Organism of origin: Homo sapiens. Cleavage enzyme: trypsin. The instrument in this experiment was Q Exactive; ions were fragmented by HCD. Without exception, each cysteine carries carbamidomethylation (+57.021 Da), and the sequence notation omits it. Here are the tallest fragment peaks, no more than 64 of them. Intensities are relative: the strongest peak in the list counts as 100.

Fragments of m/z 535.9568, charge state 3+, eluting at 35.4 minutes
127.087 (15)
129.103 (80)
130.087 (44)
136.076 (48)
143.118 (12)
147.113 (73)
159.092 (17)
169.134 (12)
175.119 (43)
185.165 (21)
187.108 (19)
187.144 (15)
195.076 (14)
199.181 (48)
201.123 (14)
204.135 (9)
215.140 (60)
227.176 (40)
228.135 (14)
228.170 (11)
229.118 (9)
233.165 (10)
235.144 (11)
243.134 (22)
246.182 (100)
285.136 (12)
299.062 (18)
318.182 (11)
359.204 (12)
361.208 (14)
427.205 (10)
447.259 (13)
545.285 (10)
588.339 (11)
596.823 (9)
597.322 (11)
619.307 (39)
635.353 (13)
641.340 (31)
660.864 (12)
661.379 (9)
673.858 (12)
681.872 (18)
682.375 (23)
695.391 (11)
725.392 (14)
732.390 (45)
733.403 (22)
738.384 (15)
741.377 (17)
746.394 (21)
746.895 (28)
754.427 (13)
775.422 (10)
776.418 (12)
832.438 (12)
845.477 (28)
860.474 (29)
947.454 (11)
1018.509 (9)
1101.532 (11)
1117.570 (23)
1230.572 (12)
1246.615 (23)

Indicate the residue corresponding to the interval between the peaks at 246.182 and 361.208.
gap=115.026; residue=aspartate (D); residue mass=115.027

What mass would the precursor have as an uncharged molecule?
Multiplying (m/z − 1.00728) by 3 gives a neutral mass of 1604.849 Da.

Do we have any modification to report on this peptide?
Yes, namely carbamylation on K3.

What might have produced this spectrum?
{"LEK[Carbamyl]DRFSVNLDVK": "high"}

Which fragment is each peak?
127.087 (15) ?
129.103 (80) y1-H2O
130.087 (44) y1-NH3
136.076 (48) ?
143.118 (12) ?
147.113 (73) y1
159.092 (17) ?
169.134 (12) ?
175.119 (43) ?
185.165 (21) ?
187.108 (19) ?
187.144 (15) ?
195.076 (14) ?
199.181 (48) ?
201.123 (14) ?
204.135 (9) ?
215.140 (60) a2
227.176 (40) ?
228.135 (14) ?
228.170 (11) y2-H2O
229.118 (9) ?
233.165 (10) ?
235.144 (11) ?
243.134 (22) b2
246.182 (100) y2
285.136 (12) ?
299.062 (18) ?
318.182 (11) ?
359.204 (12) ?
361.208 (14) y3
427.205 (10) ?
447.259 (13) ?
545.285 (10) ?
588.339 (11) y5
596.823 (9) y10^2
597.322 (11) y10^2+i
619.307 (39) ?
635.353 (13) ?
641.340 (31) ?
660.864 (12) ?
661.379 (9) ?
673.858 (12) y11-NH3^2
681.872 (18) ?
682.375 (23) y11^2
695.391 (11) ?
725.392 (14) ?
732.390 (45) ?
733.403 (22) ?
738.384 (15) y12-NH3^2
741.377 (17) ?
746.394 (21) ?
746.895 (28) y12^2
754.427 (13) ?
775.422 (10) ?
776.418 (12) ?
832.438 (12) b6
845.477 (28) ?
860.474 (29) ?
947.454 (11) ?
1018.509 (9) ?
1101.532 (11) ?
1117.570 (23) ?
1230.572 (12) ?
1246.615 (23) ?

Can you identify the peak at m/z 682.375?
The ion y11^2 accounts for m/z 682.375: the last 11 residues (KDRFSVNLDVK), charge 2+.